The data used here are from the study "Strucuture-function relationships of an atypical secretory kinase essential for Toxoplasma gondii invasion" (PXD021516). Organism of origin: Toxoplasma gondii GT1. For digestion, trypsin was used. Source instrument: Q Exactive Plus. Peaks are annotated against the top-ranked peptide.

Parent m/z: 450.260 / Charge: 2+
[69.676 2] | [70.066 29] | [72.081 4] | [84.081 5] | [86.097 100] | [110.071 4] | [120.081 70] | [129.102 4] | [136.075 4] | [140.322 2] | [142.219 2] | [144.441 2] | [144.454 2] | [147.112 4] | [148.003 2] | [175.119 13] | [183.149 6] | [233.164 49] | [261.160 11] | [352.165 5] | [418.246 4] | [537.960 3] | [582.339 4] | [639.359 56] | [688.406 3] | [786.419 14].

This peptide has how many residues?
It has 7 residues.

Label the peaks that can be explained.
y1+ +R: 175.119
y4+ +FFL: 582.339
y5+ +G: 639.359
y6+ +F: 786.419
b2+ +LF: 261.160
y3-NH3+: 418.246
a2+: 233.164
int(FGF): 352.165
immonium L/I: 86.097
immonium F: 120.081

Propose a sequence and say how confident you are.
LFGFFLR
Conf.: fairly high

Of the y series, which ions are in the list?
y1, y4, y5 and y6.